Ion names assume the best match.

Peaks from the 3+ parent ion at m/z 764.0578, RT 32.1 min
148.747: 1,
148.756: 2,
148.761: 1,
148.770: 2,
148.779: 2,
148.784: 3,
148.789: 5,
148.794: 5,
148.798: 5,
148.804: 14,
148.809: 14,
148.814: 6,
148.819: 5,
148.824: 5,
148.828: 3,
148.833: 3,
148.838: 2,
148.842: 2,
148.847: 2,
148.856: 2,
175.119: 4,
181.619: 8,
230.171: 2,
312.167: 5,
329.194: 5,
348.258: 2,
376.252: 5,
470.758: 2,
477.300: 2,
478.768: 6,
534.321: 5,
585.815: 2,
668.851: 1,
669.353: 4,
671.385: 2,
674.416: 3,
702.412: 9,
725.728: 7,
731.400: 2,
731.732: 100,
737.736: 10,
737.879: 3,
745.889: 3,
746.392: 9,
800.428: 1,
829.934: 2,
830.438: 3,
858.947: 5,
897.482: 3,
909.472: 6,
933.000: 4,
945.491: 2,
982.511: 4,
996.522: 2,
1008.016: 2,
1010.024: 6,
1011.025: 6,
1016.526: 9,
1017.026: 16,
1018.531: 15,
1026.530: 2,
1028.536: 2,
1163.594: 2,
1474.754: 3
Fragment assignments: 175.12: y1 +R | 329.19: y3 +PG | 671.39: y7 | 800.43: y8 +E | 478.77: y9++ +R | 585.82: y11++ +VD | 376.25: b1 +(+304.21)-A | 477.30: b2 +T | 534.32: b3 +G | 702.41: b5 +PA | 312.17: y3-NH3 | 668.85: y13-H3PO4++ | 745.89: y15-H3PO4++ | 829.93: y17-H3PO4++ | 348.26: a1 | 674.42: a5 | 731.40: precursor-H3PO4+++
Top hit: (+304.21)-ATGPAPGPS(+79.97)VDRETVAAPGR
Match confidence: 90%
Protein match: Microtubule-associated protein 6 (Map6, Q7TSJ2); Residues: 78-97; Species: Mus musculus; Observed mass: 2289.152 Da; Order not fixed by the main ion series: P4-A5, P6-S9, V10-D11, T14-A17, P18-G19

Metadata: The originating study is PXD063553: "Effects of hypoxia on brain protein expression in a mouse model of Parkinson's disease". Organism(s): Mus musculus. Substantia nigra lysed in urea/SDS EPPS buffer, reduced, alkylated, SP3 cleanup, Lys-C/trypsin digestion, TMTpro labelling and pooling; Fe-NTA phosphopeptide enrichment, flow-through for total proteome with basic reversed-phase fractionation; Orbitrap Fusion Lumos/Eclipse LC-MS/MS. Protein digestion was performed with trypsin. The data were collected using HCD fragmentation.